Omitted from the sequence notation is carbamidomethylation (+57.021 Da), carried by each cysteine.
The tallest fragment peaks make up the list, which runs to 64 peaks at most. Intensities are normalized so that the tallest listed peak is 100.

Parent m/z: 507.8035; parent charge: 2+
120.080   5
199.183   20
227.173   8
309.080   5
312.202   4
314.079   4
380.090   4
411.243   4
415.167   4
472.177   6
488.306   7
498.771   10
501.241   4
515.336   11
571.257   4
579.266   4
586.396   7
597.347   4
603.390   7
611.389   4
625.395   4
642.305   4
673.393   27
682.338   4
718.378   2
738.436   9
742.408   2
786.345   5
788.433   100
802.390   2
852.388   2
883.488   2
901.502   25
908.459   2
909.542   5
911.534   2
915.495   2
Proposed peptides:
* LLDSANLLR	very likely, 95%
Elemental formula: C44H79N13O14
Calculated monoisotopic mass: 1013.5869 Da
Precursor mass error: +5.4 ppm
Intensity explained: 19%
Peaks accounted for: b2 (227.173) | y6 (673.393) | y8-H2O (883.488) | y8 (901.502)

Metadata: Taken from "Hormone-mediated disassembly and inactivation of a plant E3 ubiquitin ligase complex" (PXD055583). Source organism: Arabidopsis thaliana. Enzyme: trypsin. Mass spectrometer: TripleTOF 5600.